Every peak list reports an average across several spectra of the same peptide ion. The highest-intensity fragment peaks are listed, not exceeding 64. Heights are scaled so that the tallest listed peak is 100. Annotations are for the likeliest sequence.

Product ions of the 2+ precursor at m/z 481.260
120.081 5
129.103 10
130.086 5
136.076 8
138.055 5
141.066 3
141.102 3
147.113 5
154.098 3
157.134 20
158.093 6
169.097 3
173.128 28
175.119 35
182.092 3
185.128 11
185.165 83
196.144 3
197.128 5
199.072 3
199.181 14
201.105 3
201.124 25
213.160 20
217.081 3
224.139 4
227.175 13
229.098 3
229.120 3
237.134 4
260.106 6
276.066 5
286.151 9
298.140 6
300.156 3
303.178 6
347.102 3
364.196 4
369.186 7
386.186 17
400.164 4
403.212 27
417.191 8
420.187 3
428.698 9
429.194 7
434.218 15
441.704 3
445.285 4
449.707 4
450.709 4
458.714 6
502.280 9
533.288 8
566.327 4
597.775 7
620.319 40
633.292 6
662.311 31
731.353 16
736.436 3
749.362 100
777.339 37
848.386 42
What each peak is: 175.119 (y1 +R), 303.178 (y2 +Q), 434.218 (y3 +M), 533.288 (y4 +V), 620.319 (y5 +S), 749.362 (y6 +E), 213.160 (b2 +LV), 158.093 (y1-NH3), 286.151 (y2-NH3), 417.191 (y3-NH3), 731.353 (y6-H2O), 185.165 (a2), 199.072 (internal ES-H2O), 201.124 (internal VE-CO), 217.081 (internal ES), 229.120 (internal VE), 260.106 (internal MQ)
Ranking: {"LVESVMQR": "very high"}
Modified residues: none; Chemical formula: C40H72N12O13S; Theoretical neutral mass: 960.5063 Da; Matched intensity: 48%; Cleavages seen: 6 of 7

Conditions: The sample derives from Escherichia coli. The fragments were produced by HCD.